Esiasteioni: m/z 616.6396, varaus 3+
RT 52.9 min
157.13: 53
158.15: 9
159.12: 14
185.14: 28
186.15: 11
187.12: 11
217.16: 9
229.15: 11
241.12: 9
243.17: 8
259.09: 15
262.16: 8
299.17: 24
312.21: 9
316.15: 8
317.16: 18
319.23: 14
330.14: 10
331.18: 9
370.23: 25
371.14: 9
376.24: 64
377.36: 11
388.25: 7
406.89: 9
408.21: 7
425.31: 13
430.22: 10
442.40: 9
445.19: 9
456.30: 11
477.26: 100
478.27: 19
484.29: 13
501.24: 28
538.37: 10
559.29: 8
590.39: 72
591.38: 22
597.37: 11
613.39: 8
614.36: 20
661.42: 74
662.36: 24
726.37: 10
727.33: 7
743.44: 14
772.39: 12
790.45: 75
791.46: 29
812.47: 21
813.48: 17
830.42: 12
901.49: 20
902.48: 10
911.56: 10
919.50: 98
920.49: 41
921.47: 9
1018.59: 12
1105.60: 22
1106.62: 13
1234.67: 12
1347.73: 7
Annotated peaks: 262.16 = y2+ +DK | 319.23 = y3+ +G | 376.24 = y4+ +G | 477.26 = y5+ +T | 590.39 = y6+ +L | 661.42 = y7+ +A | 790.45 = y8+ +E | 919.50 = y9+ +E | 1018.59 = y10+ +V | 1105.60 = y11+ +S | 1234.67 = y12+ +E | 1347.73 = y13+ +L | 185.14 = b2+ +AL | 299.17 = b3+ +N | 370.23 = b4+ +A | 501.24 = b5+ +M | 614.36 = b6+ +L | 743.44 = b7+ +E | 830.42 = b8+ +S | 772.39 = y8-H2O+ | 484.29 = b5-NH3+ | 597.37 = b6-NH3+ | 726.37 = b7-NH3+ | 812.47 = b8-H2O+ | 911.56 = b9-H2O+ | 456.30 = b9-H2O++ | 157.13 = a2+ | 901.49 = y9-H2O+ or a9+ | 371.14 = b4+ isotope | 377.36 = y4+ isotope | 478.27 = y5+ isotope | 591.38 = y6+ isotope | 662.36 = y7+ isotope | 791.46 = y8+ isotope | 920.49 = y9+ isotope | 1106.62 = y11+ isotope
Sequence: ALNAMLESVEEALTGGDK - 0.99
Modified residues: none
Elemental formula: C77H130N20O30S
Calculated mass: 1846.8982 Da
Mass error: -0.7 ppm
Intensity explained: 79%
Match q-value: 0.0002
From protein: Histone family protein DNA-binding protein (Ccel_3085, B8I051)
Order taken from the database: A1-L2, D17-K18

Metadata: The sample: organism: Ruminiclostridium cellulolyticum + Desulfovibrio vulgaris + Methanospirillum hungatei + Methanosaeta concilii; strain: H10 + Hildenborough + JF-1 + GP6; material: cells (quad-culture cell pellet); medium: modified VM medium with 10 g/L cellulose. The enzyme used for digestion was trypsin. Acquisition: HCD on LTQ Orbitrap Elite. Low-resolution MS/MS; allow 0.5 m/z on fragment masses.